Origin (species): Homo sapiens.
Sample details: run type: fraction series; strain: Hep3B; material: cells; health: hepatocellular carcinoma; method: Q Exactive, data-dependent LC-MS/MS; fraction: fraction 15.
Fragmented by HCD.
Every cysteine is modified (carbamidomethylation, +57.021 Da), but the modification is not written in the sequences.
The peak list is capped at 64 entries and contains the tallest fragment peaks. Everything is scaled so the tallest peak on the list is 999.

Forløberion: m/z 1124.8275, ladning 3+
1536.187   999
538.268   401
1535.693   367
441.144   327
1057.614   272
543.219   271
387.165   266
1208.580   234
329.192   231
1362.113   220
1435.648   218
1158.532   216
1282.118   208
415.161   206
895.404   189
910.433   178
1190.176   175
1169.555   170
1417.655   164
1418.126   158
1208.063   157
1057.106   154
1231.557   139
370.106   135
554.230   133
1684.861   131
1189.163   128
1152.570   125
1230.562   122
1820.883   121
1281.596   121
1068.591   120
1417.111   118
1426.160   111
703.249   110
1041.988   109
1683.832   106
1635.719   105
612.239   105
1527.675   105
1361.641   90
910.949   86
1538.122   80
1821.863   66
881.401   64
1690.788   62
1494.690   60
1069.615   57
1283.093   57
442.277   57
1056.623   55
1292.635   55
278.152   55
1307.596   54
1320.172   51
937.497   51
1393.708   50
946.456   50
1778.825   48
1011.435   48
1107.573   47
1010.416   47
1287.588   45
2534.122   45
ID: (carb)-QMGYQCFVSFFDLRDPSQIDNNEPYMK
ID confidence: 90%
Mods: carbamylation on the N-terminus
Molecular formula: C148H214N38O47S3
Calculated monoisotopic mass: 3371.4686 Da
Measured neutral mass: 3371.461 Da
Residues the ladder does not order: Q1-M2, G3-C6, S9-D12, L13-D15, P16-I19, N21-E23, P24-Y25, M26-K27
Annotation:
y2+: 278.152
y4+: 538.268
y7+: 895.404
y15++: 910.433
y8+: 1010.416
y19++: 1158.532
y20++: 1208.063
y21++: 1281.596
y12-H2O+: 1417.655
y12+: 1435.648
y25++: 1535.693
y25++ isotope: 1536.187